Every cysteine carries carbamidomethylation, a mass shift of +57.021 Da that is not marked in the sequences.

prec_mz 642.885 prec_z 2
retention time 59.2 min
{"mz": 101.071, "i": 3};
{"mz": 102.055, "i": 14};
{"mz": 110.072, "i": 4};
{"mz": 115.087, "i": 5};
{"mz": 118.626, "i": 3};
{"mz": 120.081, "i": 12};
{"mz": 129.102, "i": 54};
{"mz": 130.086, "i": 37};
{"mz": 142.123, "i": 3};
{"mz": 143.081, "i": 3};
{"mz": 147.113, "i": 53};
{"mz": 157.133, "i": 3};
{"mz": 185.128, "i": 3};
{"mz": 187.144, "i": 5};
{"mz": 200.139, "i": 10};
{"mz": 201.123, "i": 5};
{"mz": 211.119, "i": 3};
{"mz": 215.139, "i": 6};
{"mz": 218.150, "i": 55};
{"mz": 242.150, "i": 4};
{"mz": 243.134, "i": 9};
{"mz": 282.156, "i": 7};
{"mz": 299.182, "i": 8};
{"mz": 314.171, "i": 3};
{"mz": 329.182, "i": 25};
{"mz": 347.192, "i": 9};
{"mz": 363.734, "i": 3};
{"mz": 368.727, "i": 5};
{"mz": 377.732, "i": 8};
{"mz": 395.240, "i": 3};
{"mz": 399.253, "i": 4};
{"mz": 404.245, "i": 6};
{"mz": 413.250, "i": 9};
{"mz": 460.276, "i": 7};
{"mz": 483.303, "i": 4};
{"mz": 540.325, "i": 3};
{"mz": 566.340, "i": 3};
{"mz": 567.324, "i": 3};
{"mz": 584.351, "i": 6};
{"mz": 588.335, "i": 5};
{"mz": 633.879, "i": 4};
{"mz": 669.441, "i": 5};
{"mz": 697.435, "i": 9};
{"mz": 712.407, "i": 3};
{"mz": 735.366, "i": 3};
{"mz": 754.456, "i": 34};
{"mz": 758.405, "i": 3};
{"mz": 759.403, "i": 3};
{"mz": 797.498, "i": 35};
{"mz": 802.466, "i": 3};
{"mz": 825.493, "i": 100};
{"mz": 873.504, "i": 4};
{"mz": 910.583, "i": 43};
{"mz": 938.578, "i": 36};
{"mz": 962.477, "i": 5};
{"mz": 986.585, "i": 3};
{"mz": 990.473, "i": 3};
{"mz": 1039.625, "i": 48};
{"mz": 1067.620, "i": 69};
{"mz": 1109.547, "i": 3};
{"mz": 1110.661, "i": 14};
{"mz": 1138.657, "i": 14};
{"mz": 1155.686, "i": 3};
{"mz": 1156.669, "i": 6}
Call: AARLATLGALEAK [near certain]
Matched intensity: 92%; Bonds covered: 11 of 12; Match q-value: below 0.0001; Protein: Ectonucleoside triphosphate diphosphohydrolase 5 (Entpd5, Q9WUZ9); Location: 248-260; Measured neutral mass: 1283.755 Da
Peak annotations: 147.113: y1, 218.150: y2, 347.192: y3, 460.276: y4, 588.335: y6, 802.466: y8, 873.504: y9, 986.585: y10, 143.081: b2, 299.182: b3, 483.303: b5, 584.351: b6, 697.435: b7, 754.456: b8, 377.732: b8(2+), 825.493: b9, 413.250: b9(2+), 938.578: b10, 1067.620: b11, 1138.657: b12, 129.102: y1-18, 130.086: y1-17, 200.139: y2-18, 201.123: y2-17, 329.182: y3-18, 282.156: b3-17, 395.240: b4-17, 566.340: b6-18, 567.324: b6-17, 368.727: b8-18(2+), 404.245: b9-18(2+), 115.087: a2, 669.441: a7, 797.498: a9, 910.583: a10, 1039.625: a11, 1110.661: a12, 633.879: p-18(2+), 157.133: LA-28 internal, 185.128: LA internal, 187.144: TL-28 internal, 215.139: TL internal, 242.150: LGA internal, 243.134: LE internal, 314.171: ALE internal, 102.055: imm E

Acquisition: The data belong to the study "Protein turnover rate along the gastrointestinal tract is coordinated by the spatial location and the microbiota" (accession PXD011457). The sample analysed here came from Mus musculus. Sample conditions: fraction: SAX fraction pH 11. The digesting enzyme was trypsin. Fragment ions were generated by HCD.